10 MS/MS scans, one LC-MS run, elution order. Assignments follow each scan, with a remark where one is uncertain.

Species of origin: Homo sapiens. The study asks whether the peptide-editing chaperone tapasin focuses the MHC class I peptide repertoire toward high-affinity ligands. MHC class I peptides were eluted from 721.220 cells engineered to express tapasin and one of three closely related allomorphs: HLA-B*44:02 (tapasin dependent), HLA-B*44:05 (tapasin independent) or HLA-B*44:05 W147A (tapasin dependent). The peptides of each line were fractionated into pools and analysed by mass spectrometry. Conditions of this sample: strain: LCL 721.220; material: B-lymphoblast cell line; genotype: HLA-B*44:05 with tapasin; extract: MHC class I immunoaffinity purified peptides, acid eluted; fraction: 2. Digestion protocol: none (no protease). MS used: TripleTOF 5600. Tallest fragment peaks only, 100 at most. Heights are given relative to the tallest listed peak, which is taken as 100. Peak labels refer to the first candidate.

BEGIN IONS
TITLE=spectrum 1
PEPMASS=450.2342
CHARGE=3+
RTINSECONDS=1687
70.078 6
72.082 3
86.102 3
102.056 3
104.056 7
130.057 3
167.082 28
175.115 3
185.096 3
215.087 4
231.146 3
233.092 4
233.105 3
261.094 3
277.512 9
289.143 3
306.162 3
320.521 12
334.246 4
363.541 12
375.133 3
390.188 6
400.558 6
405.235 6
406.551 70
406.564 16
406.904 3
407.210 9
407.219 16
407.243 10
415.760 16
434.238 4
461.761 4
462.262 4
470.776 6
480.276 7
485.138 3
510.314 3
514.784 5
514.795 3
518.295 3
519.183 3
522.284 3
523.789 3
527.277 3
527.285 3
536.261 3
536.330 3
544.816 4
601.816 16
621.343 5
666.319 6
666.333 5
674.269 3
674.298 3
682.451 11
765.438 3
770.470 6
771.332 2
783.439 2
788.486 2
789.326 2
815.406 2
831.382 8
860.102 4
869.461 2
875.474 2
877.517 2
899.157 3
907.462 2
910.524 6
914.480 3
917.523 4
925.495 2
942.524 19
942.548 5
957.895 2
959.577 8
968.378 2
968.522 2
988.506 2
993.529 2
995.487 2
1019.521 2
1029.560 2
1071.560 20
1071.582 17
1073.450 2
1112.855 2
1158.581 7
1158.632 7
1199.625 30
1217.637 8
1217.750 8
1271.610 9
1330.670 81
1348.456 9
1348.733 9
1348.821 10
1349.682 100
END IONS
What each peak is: 72.082 is immonium V | 102.056 is a1 | 104.056 is immonium M | 233.092 is a2 | 261.094 is b2 | 306.162 is y2 | 363.541 is y8^3+ | 405.235 is y3 | 407.219 is y9^3+ | 407.243 is y6-NH3^2+ | 415.760 is y6^2+ | 480.276 is y7^2+ | 519.183 is b4 | 544.816 is y8^2+ | 601.816 is y9-NH3^2+ | 831.382 is b6 | 942.524 is y7-NH3 | 959.577 is y7 | 1071.582 is y8-NH3 | 1199.625 is b9
Best candidate: EMEERRIVRM
Match confidence: high

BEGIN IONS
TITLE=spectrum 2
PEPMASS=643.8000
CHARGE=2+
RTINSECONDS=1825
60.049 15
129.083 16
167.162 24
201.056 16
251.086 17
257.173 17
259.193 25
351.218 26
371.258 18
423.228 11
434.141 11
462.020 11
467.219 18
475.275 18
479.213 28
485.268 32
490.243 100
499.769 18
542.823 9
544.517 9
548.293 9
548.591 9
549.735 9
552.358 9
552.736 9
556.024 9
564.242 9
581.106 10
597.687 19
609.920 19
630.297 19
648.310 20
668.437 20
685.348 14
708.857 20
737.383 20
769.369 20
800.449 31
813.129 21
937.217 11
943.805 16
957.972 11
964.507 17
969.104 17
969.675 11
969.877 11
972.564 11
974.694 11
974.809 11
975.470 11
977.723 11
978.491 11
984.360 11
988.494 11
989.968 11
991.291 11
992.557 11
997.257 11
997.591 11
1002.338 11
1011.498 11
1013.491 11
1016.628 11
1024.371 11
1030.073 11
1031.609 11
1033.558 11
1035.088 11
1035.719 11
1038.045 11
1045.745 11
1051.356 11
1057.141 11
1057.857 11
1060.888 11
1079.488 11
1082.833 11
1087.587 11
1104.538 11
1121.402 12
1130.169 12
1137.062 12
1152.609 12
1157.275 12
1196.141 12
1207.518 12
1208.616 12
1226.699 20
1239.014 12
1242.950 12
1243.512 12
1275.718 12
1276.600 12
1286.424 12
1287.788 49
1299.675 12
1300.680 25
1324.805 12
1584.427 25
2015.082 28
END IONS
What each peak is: no ion series assigned
Best candidate: none found

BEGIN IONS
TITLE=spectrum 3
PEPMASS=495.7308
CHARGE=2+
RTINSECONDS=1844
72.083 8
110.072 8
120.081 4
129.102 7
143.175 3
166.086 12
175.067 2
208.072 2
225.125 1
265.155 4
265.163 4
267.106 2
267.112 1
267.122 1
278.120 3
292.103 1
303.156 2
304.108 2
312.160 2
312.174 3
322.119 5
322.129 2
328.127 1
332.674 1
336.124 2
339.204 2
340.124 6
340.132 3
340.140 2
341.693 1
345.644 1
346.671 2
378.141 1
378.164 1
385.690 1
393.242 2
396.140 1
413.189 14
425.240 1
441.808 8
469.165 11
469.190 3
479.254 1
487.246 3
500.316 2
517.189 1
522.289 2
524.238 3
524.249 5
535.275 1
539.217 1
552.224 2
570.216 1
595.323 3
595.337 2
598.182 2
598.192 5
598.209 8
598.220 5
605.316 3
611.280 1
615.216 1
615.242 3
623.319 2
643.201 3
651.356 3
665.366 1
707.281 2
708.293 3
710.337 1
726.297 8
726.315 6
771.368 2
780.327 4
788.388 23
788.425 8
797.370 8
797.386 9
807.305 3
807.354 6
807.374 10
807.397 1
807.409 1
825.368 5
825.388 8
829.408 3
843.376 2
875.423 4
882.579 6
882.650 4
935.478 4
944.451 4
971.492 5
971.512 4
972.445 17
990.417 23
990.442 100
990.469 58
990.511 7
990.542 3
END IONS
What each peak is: 110.072 is immonium H | 120.081 is immonium F | 166.086 is y1 | 265.155 is y2 | 322.119 is b3-H2O | 340.124 is b3 | 385.690 is y6-H2O^2+ | 393.242 is y3 | 413.189 is b7^2+ | 469.165 is b4 | 522.289 is y4 | 570.216 is a5 | 598.209 is b5 | 708.293 is b6-H2O | 726.297 is b6 | 771.368 is y6-NH3 | 788.388 is y6 | 797.370 is a7 | 807.354 is b7-H2O | 825.368 is b7 | 875.423 is y7 | 990.442 is parent
Best candidate: DSHEEKVF
Match confidence: very high

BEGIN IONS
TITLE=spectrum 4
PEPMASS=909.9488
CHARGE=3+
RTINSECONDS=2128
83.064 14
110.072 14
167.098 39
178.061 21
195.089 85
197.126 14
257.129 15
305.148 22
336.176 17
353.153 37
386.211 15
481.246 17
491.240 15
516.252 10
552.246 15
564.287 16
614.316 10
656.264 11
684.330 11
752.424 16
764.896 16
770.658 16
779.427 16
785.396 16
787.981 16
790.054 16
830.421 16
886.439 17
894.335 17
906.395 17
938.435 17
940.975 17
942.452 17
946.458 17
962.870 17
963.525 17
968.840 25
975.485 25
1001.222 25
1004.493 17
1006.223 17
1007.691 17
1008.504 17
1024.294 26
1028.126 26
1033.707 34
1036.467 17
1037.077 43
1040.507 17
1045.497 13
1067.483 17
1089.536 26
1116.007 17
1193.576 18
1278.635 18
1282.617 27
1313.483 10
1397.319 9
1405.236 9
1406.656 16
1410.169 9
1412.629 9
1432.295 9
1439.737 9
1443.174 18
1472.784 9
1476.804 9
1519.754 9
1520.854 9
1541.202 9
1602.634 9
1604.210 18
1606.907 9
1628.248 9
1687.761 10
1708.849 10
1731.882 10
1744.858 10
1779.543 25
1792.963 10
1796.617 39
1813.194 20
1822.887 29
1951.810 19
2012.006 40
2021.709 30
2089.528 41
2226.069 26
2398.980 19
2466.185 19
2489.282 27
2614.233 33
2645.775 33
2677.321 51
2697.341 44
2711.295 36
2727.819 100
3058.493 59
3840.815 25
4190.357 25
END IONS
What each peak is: no ion series assigned
Best candidate: unassigned

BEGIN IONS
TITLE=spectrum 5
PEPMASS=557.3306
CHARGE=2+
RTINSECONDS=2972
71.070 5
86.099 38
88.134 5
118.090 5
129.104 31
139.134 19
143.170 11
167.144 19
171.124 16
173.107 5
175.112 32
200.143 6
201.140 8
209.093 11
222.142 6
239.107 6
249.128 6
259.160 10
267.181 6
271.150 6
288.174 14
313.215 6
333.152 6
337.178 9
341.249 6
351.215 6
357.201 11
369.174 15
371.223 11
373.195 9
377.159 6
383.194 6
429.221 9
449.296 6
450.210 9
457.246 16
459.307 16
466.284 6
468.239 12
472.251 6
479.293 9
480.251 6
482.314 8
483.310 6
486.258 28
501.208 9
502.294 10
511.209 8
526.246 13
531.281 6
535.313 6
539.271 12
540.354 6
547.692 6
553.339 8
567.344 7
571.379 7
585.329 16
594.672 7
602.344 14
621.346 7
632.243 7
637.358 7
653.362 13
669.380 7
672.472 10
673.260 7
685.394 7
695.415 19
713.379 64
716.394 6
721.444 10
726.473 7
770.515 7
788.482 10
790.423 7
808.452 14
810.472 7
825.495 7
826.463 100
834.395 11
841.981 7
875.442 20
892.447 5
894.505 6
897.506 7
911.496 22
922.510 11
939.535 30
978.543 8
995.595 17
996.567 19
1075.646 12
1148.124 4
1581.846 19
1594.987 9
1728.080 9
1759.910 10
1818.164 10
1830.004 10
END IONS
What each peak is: 86.099 is immonium L/I | 357.201 is b6^2+ | 371.223 is b3 | 468.239 is b4-H2O | 486.258 is b4 | 585.329 is b5 | 713.379 is b6 | 808.452 is b7-H2O | 826.463 is b7 | 922.510 is b8-NH3 | 939.535 is b8 | 978.543 is b9-H2O | 996.567 is b9
Best candidate: KELDVQIIGV
Match confidence: high

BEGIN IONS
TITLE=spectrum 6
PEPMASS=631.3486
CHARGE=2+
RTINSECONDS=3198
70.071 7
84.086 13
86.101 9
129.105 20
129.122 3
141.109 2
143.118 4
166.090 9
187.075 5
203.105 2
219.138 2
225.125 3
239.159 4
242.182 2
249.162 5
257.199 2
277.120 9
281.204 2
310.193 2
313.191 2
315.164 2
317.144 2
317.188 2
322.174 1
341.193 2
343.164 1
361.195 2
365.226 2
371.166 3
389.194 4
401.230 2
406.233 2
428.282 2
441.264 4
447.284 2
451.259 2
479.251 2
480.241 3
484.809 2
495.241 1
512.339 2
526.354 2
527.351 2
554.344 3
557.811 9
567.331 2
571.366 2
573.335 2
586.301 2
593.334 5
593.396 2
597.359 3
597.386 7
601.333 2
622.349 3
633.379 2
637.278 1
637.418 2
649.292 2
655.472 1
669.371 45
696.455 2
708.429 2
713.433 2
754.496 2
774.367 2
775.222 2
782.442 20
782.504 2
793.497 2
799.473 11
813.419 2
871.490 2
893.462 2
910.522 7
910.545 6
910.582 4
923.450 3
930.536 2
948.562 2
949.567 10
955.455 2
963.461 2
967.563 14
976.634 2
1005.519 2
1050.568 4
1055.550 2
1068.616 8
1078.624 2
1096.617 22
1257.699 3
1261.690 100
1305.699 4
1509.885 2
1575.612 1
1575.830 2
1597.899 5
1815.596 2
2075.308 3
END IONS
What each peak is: 143.118 is a2 | 277.120 is y2-H2O | 310.193 is b3-NH3 | 343.164 is internal NLD | 441.264 is b4 | 480.241 is y4 | 554.344 is b5 | 593.334 is y5 | 622.349 is parent-H2O^2+ | 669.371 is b6 | 782.442 is b7 | 910.545 is b8 | 949.567 is b9-H2O | 967.563 is b9 | 1068.616 is a10 | 1096.617 is b10 | 1261.690 is parent
Best candidate: GLRNLDLKGEF
Match confidence: very high

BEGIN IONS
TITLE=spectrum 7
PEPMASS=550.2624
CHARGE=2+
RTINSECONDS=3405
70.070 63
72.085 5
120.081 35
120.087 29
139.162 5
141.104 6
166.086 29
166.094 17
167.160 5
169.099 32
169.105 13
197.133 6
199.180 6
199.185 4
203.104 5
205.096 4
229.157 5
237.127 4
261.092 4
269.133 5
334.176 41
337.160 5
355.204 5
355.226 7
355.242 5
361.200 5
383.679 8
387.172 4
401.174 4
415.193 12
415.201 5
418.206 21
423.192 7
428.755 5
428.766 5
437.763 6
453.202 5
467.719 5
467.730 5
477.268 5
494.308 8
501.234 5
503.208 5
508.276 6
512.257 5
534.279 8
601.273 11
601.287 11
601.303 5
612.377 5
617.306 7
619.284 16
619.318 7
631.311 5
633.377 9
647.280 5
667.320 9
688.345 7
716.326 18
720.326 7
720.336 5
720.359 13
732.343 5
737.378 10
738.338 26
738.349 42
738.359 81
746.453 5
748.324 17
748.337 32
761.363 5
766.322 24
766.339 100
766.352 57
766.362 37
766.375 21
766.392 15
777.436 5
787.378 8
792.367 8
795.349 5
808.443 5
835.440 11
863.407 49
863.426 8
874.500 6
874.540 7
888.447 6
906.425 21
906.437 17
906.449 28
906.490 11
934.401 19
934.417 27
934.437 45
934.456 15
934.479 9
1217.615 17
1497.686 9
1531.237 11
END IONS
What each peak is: 120.081 is immonium F | 166.086 is y1 | 334.176 is y3 | 361.200 is internal RFG | 383.679 is b6^2+ | 415.193 is b3 | 601.273 is b5-H2O | 619.284 is b5 | 738.359 is a6 | 748.337 is b6-H2O | 766.352 is b6 | 863.407 is b7 | 906.449 is a8 | 934.437 is b8
Best candidate: EERFGFPAF
Match confidence: high

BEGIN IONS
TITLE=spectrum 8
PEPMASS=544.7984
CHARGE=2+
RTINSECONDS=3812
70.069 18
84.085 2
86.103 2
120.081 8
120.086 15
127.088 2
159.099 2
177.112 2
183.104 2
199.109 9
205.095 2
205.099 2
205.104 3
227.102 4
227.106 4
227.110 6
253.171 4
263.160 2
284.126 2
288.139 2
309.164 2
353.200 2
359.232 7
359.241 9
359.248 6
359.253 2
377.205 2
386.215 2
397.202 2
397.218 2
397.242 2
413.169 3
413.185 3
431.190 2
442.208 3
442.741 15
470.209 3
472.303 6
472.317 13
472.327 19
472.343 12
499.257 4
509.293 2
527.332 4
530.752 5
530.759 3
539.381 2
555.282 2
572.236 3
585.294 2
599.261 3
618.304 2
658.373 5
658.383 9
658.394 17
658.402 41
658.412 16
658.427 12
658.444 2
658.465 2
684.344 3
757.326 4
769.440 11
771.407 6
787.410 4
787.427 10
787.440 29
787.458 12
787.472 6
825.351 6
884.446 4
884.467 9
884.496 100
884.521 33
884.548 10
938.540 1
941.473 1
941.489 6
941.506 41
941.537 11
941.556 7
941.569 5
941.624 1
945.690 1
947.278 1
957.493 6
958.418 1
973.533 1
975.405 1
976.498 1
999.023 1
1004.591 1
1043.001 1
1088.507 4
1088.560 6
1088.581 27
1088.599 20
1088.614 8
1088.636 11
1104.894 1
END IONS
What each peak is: 120.081 is immonium F | 205.099 is b2 | 284.126 is internal GPE | 359.241 is y3 | 413.185 is b4-H2O | 431.190 is b4 | 472.327 is y4 | 599.261 is b5-H2O | 658.402 is y5 | 769.440 is y6-H2O | 787.440 is y6 | 884.496 is y7 | 941.506 is y8 | 957.493 is b8 | 1088.581 is parent
Best candidate: FGPEWLRAL
Match confidence: very high

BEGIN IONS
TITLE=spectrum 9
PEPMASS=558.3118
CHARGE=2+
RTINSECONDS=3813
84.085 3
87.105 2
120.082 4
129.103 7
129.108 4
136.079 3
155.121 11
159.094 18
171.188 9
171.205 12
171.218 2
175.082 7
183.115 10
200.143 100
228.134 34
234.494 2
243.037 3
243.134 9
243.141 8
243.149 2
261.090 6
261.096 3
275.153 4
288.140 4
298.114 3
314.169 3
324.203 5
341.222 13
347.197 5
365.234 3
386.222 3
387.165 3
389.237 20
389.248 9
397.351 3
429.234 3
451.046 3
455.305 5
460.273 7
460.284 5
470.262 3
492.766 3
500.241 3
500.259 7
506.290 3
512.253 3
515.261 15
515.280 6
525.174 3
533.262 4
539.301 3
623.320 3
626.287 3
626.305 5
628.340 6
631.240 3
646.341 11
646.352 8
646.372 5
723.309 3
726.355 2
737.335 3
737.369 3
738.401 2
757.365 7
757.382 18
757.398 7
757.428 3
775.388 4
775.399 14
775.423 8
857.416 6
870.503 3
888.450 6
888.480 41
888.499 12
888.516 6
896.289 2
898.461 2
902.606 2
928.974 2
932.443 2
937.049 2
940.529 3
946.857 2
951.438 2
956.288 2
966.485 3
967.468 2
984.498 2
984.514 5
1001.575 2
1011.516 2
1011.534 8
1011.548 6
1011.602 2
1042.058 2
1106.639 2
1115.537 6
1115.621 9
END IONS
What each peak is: 159.094 is immonium W | 200.143 is a2 | 228.134 is b2 | 243.134 is y2-H2O | 341.222 is b3 | 387.165 is internal EWA | 389.237 is y3 | 460.273 is y4 | 470.262 is b4 | 492.766 is b8^2+ | 515.261 is internal EWAK | 628.340 is y5-H2O | 646.352 is y5 | 757.382 is y6-H2O | 775.399 is y6 | 888.480 is y7 | 984.514 is b8 | 1001.575 is y8
Best candidate: NILEWAKEL
Match confidence: very high

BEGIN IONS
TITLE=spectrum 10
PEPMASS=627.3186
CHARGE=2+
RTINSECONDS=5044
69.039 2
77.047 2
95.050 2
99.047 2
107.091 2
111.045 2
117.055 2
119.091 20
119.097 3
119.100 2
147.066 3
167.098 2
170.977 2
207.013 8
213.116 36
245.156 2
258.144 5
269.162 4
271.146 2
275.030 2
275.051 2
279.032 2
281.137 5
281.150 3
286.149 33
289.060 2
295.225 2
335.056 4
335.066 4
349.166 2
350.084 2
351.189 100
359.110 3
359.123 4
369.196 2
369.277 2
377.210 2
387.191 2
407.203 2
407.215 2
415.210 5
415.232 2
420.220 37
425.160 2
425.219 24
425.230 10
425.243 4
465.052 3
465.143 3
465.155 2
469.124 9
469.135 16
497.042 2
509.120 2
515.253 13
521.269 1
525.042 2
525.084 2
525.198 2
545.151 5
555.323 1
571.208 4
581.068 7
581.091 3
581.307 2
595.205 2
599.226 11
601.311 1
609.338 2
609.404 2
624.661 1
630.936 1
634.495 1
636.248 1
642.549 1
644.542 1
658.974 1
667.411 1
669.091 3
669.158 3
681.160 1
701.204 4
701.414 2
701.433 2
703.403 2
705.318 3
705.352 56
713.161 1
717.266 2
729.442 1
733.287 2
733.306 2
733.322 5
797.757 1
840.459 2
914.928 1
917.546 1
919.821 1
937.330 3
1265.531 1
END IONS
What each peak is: no ion series assigned
Best candidate: unknown